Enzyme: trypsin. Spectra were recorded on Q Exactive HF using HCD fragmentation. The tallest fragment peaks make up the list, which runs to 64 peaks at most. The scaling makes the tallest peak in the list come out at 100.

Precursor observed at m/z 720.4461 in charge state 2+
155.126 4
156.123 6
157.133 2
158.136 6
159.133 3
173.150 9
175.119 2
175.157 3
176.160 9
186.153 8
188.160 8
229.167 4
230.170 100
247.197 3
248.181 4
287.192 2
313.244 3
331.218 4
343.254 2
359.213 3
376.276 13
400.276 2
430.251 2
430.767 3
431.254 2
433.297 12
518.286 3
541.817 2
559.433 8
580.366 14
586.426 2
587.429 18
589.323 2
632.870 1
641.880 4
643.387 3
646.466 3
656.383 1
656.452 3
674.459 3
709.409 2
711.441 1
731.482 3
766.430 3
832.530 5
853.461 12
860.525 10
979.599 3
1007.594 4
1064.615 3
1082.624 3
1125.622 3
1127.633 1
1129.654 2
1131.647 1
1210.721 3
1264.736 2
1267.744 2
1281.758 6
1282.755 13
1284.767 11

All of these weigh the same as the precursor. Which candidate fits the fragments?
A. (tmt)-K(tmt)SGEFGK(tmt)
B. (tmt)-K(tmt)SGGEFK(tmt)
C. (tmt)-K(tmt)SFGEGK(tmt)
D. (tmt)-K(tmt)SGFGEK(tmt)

(tmt)-K(tmt)SGEFGK(tmt), choice A. Counting the matched b and y ions gives 13 for A, 8 for B, 8 for C and 8 for D.

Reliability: 0.99
Annotated peaks:
- 376.276: y(1)
- 433.297: y(2)
- 580.366: y(3)
- 709.409: y(4)
- 766.430: y(5)
- 853.461: y(6)
- 587.429: b(1)
- 674.459: b(2)
- 731.482: b(3)
- 860.525: b(4)
- 430.767: b(4)(2+)
- 1007.594: b(5)
- 1064.615: b(6)
- 656.452: b(2)-H2O
- 559.433: a(1)
- 646.466: a(2)
- 832.530: a(4)
- 979.599: a(5)
- 711.441: parent-H2O(2+)
- 230.170: intact tag